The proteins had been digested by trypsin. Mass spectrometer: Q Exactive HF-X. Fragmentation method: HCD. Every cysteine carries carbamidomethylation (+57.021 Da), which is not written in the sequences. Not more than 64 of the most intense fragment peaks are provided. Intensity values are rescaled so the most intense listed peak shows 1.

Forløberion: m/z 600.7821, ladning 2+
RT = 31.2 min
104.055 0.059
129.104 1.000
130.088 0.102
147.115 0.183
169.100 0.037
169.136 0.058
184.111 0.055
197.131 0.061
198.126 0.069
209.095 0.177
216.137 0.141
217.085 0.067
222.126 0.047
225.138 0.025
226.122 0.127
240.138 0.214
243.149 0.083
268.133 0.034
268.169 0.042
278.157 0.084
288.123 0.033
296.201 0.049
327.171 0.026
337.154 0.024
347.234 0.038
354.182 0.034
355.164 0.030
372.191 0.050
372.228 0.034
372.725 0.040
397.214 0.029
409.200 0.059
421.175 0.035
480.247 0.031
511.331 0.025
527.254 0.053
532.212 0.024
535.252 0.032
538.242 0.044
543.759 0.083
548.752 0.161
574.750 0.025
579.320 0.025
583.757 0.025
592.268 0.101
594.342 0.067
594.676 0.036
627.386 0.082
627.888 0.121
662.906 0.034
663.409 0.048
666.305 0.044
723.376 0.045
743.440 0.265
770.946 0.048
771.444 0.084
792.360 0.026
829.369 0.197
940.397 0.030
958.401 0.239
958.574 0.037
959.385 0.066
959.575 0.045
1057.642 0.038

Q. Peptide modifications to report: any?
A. Nope.

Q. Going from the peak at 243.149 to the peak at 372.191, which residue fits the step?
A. The residue mass of glutamate (E) is 129.043, which matches the gap of 129.042.

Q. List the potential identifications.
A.
1) NKEYQEMMK (99%)

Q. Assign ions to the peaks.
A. {"129.104": "y1-18", "829.369": "y6", "147.115": "y1", "226.122": "b2-17", "130.088": "y1-17", "592.268": "precursor-17(2+)", "278.157": "y2", "543.759": "y8(2+)", "243.149": "b2", "409.200": "y3", "104.055": "M immonium", "372.191": "b3", "538.242": "y4", "666.305": "y5", "421.175": "int EYQ", "354.182": "b3-18", "268.133": "b4(2+)", "940.397": "y7-18", "355.164": "b3-17", "792.360": "b6", "225.138": "b2-18"}

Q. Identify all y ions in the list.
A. y1, y2, y3, y4, y5, y6 and y8.

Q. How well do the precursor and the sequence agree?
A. That is an error of +15.1 ppm, since the calculated m/z is 600.7730.

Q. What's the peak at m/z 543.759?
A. m/z 543.759 represents y8(2+), namely the last 8 residues (KEYQEMMK), charge 2+.